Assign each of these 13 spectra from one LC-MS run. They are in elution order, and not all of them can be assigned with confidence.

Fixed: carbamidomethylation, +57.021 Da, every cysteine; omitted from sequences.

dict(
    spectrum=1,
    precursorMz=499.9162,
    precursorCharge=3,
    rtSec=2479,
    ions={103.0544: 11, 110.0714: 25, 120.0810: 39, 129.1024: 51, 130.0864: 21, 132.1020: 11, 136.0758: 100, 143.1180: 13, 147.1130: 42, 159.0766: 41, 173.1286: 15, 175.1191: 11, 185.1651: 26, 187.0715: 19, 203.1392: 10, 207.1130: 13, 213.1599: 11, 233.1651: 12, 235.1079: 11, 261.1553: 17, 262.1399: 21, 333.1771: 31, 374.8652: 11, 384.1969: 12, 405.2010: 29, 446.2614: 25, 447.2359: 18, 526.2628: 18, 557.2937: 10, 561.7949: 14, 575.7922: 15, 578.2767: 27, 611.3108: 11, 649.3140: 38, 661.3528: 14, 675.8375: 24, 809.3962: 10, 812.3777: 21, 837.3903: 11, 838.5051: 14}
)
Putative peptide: FGLEHN(-17.03)GVSQIADK 0.70
Matched peaks: [(129.1024, "y1-H2O"), (147.1130, "y1"), (120.0810, "imm(F)"), (333.1771, "y3"), (446.2614, "y4"), (110.0714, "imm(H)"), (675.8375, "y13^2"), (262.1399, "y2"), (130.0864, "y1-NH3"), (526.2628, "y10^2"), (661.3528, "y6"), (837.3903, "b8"), (809.3962, "a8"), (557.2937, "y5-NH3")]

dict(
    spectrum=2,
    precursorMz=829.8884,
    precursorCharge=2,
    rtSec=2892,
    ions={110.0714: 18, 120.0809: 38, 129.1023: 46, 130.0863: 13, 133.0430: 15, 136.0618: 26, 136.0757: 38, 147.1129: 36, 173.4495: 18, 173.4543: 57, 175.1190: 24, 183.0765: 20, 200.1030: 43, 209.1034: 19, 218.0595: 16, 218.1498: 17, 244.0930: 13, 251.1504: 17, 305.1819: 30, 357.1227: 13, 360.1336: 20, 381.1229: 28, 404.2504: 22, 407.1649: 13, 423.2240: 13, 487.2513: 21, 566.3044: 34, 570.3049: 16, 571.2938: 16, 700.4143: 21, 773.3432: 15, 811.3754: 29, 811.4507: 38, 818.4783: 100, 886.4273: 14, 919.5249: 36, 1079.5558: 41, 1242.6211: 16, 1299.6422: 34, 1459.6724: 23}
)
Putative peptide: AQCGYCTPGFIVSAK 0.99
Modified residues: only the fixed ones
Bond coverage: 10 of 14
Protein match: Aldehyde oxidoreductase (SMUL_2101, A0AA86AMD8)
Order not fixed by the main ion series: A1-Q2, P8-I11
Matched peaks: [(818.4783, "y8"), (129.1023, "y1-H2O"), (200.1030, "b2"), (1079.5558, "y10"), (120.0809, "imm(F)"), (136.0757, "imm(Y)"), (147.1129, "y1"), (919.5249, "y9"), (1299.6422, "y12"), (305.1819, "y3"), (381.1229, "internal-CGY"), (1459.6724, "y13"), (404.2504, "y4"), (183.0765, "b2-NH3"), (360.1336, "b3"), (218.1498, "y2"), (1242.6211, "y11"), (218.0595, "internal-CG"), (133.0430, "imm(C(cam))"), (130.0863, "y1-NH3")]

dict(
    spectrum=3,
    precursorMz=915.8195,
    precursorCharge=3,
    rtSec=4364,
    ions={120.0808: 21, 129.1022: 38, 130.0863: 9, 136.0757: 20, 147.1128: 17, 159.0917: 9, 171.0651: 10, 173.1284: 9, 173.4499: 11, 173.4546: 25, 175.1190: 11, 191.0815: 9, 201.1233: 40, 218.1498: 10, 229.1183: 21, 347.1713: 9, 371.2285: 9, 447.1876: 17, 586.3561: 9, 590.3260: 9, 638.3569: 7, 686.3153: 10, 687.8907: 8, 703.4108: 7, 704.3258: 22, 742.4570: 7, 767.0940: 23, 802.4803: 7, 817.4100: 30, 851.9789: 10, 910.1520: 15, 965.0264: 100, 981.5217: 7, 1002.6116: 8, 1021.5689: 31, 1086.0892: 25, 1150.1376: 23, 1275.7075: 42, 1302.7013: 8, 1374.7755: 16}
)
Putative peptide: DIW(+31.99)KELPEGASLVGSEFIRPSALAK 0.90
Modified residues: dioxidation on W3
Bond coverage: 13 of 24
Protein match: Aldehyde oxidoreductase (SMUL_2101, A0AA86AMD8)
Order not fixed by the main ion series: D1-I2, P7-E8, G9-L12, G14-E16, F17-I18, P20-L23
Matched peaks: [(965.0264, "y19^2"), (1275.7075, "y12"), (201.1233, "a2"), (129.1022, "y1-H2O"), (1021.5689, "y20^2"), (817.4100, "b6"), (1086.0892, "y21^2"), (1150.1376, "y22^2"), (767.0940, "y22^3"), (704.3258, "b5"), (229.1183, "b2"), (120.0808, "imm(F)"), (147.1128, "y1"), (447.1876, "b3"), (1374.7755, "y13"), (910.1520, "prec-NH3^3"), (851.9789, "y17^2"), (686.3153, "b5-H2O"), (218.1498, "y2"), (586.3561, "y6"), (159.0917, "imm(W)"), (371.2285, "internal-KEL"), (130.0863, "y1-NH3"), (347.1713, "internal-W(+31.99)K"), (1002.6116, "y9"), (687.8907, "y13^2"), (638.3569, "y12^2"), (742.4570, "y7")]

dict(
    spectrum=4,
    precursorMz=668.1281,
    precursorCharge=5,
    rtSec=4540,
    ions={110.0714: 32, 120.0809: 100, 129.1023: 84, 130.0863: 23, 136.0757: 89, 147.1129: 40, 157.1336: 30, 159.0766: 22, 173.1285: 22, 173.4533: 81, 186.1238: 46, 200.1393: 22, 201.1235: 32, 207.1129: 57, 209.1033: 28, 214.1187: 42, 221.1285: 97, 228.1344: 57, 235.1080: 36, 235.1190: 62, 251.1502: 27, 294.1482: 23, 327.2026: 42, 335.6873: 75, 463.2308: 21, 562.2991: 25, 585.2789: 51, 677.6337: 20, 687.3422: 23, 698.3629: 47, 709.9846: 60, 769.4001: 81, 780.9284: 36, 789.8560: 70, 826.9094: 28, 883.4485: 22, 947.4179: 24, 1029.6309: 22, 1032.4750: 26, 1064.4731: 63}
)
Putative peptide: TFAHQIALNVIPHIDVFMDNDYTKEEM(+15.99)K picked at isotope +1 0.55; or TFAHQIALNVIPHIDVFM(+15.99)DNDYTKEEMK picked at isotope +1 0.30
Protein match: Aspartate-semialdehyde dehydrogenase (asd, A0AA86ALF7)
Matched peaks for the first candidate: [(120.0809, "imm(F)"), (221.1285, "a2"), (136.0757, "imm(Y)"), (129.1023, "y1-H2O"), (769.4001, "b7"), (1064.4731, "y17^2"), (235.1190, "internal-PH"), (709.9846, "y17^3"), (228.1344, "internal-LN"), (585.2789, "b5"), (698.3629, "b6"), (186.1238, "internal-NV-CO"), (214.1187, "internal-NV"), (327.2026, "internal-LNV"), (147.1129, "y1"), (110.0714, "imm(H)"), (209.1033, "internal-AH"), (251.1502, "internal-HI"), (1032.4750, "y17-CH4SO^2"), (562.2991, "internal-PHIDV"), (947.4179, "y15^2"), (130.0863, "y1-NH3"), (294.1482, "y2"), (200.1393, "internal-LN-CO"), (463.2308, "internal-PHID"), (677.6337, "y16^3")]

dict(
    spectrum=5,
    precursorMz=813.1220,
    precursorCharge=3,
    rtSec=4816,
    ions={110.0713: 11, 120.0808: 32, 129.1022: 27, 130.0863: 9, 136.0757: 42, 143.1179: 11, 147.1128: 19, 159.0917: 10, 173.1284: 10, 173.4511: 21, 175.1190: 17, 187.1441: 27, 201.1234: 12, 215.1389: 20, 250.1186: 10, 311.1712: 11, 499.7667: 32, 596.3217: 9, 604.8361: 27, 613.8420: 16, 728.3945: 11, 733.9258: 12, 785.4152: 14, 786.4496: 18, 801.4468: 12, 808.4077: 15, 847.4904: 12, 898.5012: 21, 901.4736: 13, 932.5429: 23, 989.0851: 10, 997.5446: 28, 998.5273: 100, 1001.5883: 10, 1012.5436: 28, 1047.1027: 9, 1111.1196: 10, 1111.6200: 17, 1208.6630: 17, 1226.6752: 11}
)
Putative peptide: RTLEDLGLNITIVPN(+0.98)GLQALER picked at isotope +1 0.90
Modified residues: deamidation on N15
Bond coverage: 9 of 21
Protein match: histidine kinase (SMUL_0766, A0AA86AJT9)
Order not fixed by the main ion series: R1-L6, I10-T11, I12-V13, G16-E21
Matched peaks: [(998.5273, "y9"), (499.7667, "y9^2"), (1012.5436, "b9"), (604.8361, "b11-H2O^2"), (187.1441, "internal-TL-CO"), (898.5012, "b8"), (215.1389, "internal-TL"), (786.4496, "y7"), (175.1190, "y1"), (1208.6630, "b11-H2O"), (613.8420, "b11^2"), (785.4152, "b7"), (901.4736, "y8"), (1226.6752, "b11"), (728.3945, "b6")]

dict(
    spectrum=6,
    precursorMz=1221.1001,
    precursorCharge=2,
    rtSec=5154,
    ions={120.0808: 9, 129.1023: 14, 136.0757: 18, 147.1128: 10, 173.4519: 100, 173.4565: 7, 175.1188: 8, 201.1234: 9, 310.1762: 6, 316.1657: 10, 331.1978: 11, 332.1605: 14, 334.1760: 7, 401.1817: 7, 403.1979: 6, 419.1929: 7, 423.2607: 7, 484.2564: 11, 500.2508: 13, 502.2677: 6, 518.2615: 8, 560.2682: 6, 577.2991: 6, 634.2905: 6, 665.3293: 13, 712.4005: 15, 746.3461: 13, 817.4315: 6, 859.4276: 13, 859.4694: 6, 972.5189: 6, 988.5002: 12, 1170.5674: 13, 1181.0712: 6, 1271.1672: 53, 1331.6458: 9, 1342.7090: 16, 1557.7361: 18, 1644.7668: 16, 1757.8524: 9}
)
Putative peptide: YSVFSVISPEGCAAILWNDPSK picked at isotope +1 0.90
Modified residues: only the fixed ones
Bond coverage: 10 of 21
Protein match: Acetyl-coenzyme A carboxylase carboxyl transferase subunit alpha (accA, A0AA86E0I0)
Order not fixed by the main ion series: Y1-V6, P9-E10, G11-A14, N18-D19, P20-S21
Matched peaks: [(1557.7361, "y14"), (136.0757, "imm(Y)"), (1644.7668, "y15"), (129.1023, "y1-H2O"), (332.1605, "b3-H2O"), (665.3293, "b6-H2O"), (746.3461, "y6"), (859.4276, "y7"), (331.1978, "y3"), (147.1128, "y1"), (316.1657, "internal-SVF-H2O"), (1331.6458, "y12"), (120.0808, "imm(F)"), (1757.8524, "y16"), (334.1760, "internal-SVF"), (972.5189, "y8"), (560.2682, "y5")]

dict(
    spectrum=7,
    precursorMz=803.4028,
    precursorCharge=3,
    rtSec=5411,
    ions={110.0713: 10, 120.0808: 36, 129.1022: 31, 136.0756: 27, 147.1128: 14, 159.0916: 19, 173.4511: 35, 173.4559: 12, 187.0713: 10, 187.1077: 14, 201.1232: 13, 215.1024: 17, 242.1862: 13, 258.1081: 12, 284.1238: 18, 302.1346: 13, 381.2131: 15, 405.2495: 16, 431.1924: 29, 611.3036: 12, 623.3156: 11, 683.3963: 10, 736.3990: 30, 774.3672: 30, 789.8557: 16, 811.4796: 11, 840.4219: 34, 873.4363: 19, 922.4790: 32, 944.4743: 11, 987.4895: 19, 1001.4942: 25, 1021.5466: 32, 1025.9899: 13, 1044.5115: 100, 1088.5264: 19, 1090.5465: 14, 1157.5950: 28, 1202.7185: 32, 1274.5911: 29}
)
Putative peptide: DIHSLGLWVLGESGAVYTESFK 0.90
Modified residues: none
Bond coverage: 14 of 21
Protein match: Transcription-repair-coupling factor (mfd, A0AA86ANF2)
Order not fixed by the main ion series: D1-I2, H3-G6, G11-E12, T18-E19, S20-F21
Matched peaks: [(120.0808, "imm(F)"), (922.4790, "b8"), (1021.5466, "b9"), (129.1022, "y1-H2O"), (736.3990, "b7"), (774.3672, "y6"), (1274.5911, "y12"), (136.0756, "imm(Y)"), (1001.4942, "y9"), (159.0916, "imm(W)"), (1088.5264, "y10"), (873.4363, "y7"), (381.2131, "y3"), (1090.5465, "y20^2"), (147.1128, "y1"), (201.1232, "a2"), (611.3036, "y5"), (623.3156, "b6"), (944.4743, "y8"), (187.0713, "internal-GE"), (110.0713, "imm(H)")]

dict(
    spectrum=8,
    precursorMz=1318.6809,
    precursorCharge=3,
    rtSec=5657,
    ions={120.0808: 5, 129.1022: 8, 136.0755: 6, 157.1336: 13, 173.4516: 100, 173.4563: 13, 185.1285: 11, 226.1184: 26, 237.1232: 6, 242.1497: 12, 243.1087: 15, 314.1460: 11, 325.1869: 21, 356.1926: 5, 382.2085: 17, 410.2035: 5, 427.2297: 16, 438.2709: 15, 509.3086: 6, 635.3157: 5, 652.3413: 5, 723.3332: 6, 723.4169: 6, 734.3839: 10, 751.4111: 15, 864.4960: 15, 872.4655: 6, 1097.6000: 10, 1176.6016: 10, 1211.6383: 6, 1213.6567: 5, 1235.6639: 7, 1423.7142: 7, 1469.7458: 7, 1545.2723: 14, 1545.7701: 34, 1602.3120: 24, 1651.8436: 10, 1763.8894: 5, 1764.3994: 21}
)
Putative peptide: AIGANPQVLPFSEVYSALQQGVVDGAENPLSNFYTKK picked at isotope +2 0.25; or AIGANPQVLPFSEVYSALQ(+0.98)QGVVDGAENPLSNFYTKK picked at isotope +1 0.10; or AIGANPQVLPFSEVYSALQQ(+0.98)GVVDGAENPLSNFYTKK picked at isotope +1 0.10; or AIGANPQVLPFSEVYSALQQGVVDGAEN(+0.98)PLSNFYTKK picked at isotope +1 0.10
Matched peaks for the first candidate: [(325.1869, "internal-PQV"), (427.2297, "b5"), (751.4111, "b8"), (438.2709, "internal-PQVL"), (243.1087, "internal-GAN"), (864.4960, "b9"), (157.1336, "a2"), (242.1497, "b3"), (314.1460, "internal-QQG"), (185.1285, "b2"), (1097.6000, "y9"), (734.3839, "b8-NH3"), (129.1022, "y1-H2O"), (1211.6383, "y10"), (723.4169, "a8"), (136.0755, "imm(Y)"), (723.3332, "internal-PFSEVY"), (410.2035, "b5-NH3"), (652.3413, "b7"), (1763.8894, "y16-H2O"), (356.1926, "internal-IGAN"), (635.3157, "b7-NH3"), (120.0808, "imm(F)")]

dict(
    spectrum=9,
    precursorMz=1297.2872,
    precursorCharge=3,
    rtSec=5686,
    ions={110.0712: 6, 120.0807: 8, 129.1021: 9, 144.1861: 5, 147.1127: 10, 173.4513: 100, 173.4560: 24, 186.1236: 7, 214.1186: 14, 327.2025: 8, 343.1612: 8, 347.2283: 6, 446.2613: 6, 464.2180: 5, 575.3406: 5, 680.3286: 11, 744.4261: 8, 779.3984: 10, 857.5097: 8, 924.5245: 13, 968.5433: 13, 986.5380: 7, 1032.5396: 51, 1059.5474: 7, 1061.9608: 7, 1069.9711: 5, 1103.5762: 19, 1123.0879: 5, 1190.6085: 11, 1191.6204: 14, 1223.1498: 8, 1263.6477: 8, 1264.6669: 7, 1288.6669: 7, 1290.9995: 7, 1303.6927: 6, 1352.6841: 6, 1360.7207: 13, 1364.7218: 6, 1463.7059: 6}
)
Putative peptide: AEFALETSDRTLEDAMNGADMFLGLSAPGVVTGEM(+15.99)VK picked at isotope +1 0.75; or AEFALETSDRTLEDAMN(+0.98)GADMFLGLSAPGVVTGEM(+15.99)VK 0.10
Protein match: NADP-dependent malic enzyme (maeB, A0AA86AQ67)
Matched peaks for the first candidate: [(1032.5396, "y10"), (1103.5762, "y11"), (1191.6204, "y12 iso1"), (968.5433, "y10-CH4SO"), (1360.7207, "y14"), (1190.6085, "y12"), (680.3286, "y6"), (147.1127, "y1"), (779.3984, "y7"), (129.1021, "y1-H2O"), (120.0807, "imm(F)"), (1303.6927, "y13"), (1463.7059, "b13")]

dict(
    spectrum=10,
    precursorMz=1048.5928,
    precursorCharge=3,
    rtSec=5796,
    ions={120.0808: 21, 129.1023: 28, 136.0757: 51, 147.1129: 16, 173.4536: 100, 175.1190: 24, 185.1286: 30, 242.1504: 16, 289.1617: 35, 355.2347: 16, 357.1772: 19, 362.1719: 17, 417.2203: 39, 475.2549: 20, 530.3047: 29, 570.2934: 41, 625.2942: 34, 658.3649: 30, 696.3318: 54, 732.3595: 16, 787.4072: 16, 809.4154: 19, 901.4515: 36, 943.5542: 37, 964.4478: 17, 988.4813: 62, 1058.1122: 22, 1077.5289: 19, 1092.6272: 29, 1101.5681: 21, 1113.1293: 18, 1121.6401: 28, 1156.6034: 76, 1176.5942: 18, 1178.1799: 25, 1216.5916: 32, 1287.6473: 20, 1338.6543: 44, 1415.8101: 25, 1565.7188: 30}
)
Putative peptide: IAEPYTLIQDLPLLGIDGKPAITLYLSSK picked at isotope +1 0.60
Matched peaks: [(136.0757, "imm(Y)"), (943.5542, "y18^2"), (185.1286, "b2"), (1092.6272, "y10"), (129.1023, "y1-H2O"), (1121.6401, "y21^2"), (1178.1799, "y22^2"), (1113.1293, "y21-NH3^2"), (147.1129, "y1")]

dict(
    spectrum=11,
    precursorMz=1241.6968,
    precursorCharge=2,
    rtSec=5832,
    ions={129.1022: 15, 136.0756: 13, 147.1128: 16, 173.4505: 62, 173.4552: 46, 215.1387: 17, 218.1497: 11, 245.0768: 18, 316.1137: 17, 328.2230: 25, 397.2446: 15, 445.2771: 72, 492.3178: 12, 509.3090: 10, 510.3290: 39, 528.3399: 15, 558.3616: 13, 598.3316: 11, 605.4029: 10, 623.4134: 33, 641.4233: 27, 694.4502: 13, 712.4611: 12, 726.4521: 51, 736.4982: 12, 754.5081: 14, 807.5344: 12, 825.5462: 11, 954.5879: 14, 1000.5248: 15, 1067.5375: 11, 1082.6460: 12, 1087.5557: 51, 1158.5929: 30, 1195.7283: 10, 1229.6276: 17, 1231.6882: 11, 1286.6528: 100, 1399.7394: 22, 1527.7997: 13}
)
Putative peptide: TLLISILAEQIGAASCNPAIGGLAK picked at isotope +1 0.98
Modified residues: only the fixed ones
Bond coverage: 18 of 24
Order not fixed by the main ion series: T1-L2, I4-S5, C16-N17, P18-A19, G21-L23
Matched peaks: [(1286.6528, "y14"), (445.2771, "y5"), (1087.5557, "y11"), (726.4521, "y8"), (510.3290, "b5-H2O"), (623.4134, "b6-H2O"), (1158.5929, "y12"), (641.4233, "b6"), (328.2230, "b3"), (1399.7394, "y15"), (1229.6276, "y13"), (215.1387, "b2"), (147.1128, "y1"), (129.1022, "y1-H2O"), (528.3399, "b5"), (1000.5248, "y10"), (954.5879, "b9"), (754.5081, "b7"), (1527.7997, "y16"), (558.3616, "y6"), (736.4982, "b7-H2O"), (1082.6460, "b10"), (807.5344, "b8-H2O"), (825.5462, "b8"), (218.1497, "y2"), (1195.7283, "b11"), (509.3090, "internal-PAIGGL")]

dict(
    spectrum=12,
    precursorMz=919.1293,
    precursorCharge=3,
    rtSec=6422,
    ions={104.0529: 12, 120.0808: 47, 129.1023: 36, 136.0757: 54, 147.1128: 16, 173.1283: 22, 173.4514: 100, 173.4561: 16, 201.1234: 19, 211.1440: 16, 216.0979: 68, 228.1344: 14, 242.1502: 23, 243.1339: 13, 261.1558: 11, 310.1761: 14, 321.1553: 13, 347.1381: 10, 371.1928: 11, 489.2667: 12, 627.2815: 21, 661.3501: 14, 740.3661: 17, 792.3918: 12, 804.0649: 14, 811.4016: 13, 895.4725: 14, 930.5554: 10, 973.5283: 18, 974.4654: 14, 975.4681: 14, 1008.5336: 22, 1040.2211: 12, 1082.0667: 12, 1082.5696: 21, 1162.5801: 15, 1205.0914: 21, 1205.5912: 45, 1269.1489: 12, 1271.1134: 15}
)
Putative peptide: TVINFTGDGSILM(+15.99)NIQELMTAVENK picked at isotope +1 0.90
Modified residues: oxidation on M13
Bond coverage: 7 of 24
Protein match: Acetolactate synthase (ilvI, A0AA86ALN4)
Order not fixed by the main ion series: T1-V2, I3-I15, Q16-L18, T20-A21, V22-E23
Matched peaks: [(120.0808, "imm(F)"), (129.1023, "y1-H2O"), (173.1283, "a2"), (201.1234, "b2"), (147.1128, "y1"), (1162.5801, "y10"), (661.3501, "y6"), (975.4681, "b10-H2O iso1"), (974.4654, "b10-H2O"), (489.2667, "y4"), (792.3918, "y7"), (104.0529, "imm(M)"), (371.1928, "internal-IQE"), (261.1558, "y2")]

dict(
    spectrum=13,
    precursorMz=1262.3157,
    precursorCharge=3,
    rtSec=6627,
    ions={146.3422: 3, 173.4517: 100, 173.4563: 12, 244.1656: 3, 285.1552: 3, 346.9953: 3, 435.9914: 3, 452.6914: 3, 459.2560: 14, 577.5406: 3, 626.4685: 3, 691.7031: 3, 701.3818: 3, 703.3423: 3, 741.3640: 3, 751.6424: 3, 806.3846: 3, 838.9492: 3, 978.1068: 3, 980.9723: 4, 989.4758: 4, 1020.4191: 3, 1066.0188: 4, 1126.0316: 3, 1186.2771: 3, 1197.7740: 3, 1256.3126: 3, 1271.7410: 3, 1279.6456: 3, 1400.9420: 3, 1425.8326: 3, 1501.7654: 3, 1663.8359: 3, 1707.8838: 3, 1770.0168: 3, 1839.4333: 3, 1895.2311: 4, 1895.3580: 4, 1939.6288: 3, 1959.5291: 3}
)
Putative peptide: EVIAEQIKNEEESFFTTIASGLELFEKELPNTK picked at isotope +1 0.55; or EVIAEQIKN(+0.98)EEESFFTTIASGLELFEKELPNTK 0.05
Matched peaks for the first candidate: [(459.2560, "y4"), (989.4758, "b17-H2O^2"), (1256.3126, "prec-NH3^3"), (741.3640, "b13-H2O^2"), (701.3818, "y6")]

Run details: The study covers Sulfurospirillum multivorans and Sulfurospirillum cavolei NBRC 109482. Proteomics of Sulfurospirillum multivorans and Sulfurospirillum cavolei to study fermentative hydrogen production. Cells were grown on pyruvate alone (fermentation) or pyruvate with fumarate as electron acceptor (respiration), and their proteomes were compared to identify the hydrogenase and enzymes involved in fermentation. Proteolytic enzyme: trypsin. Mass spectrometer: Orbitrap Fusion. Fragmentation method: HCD.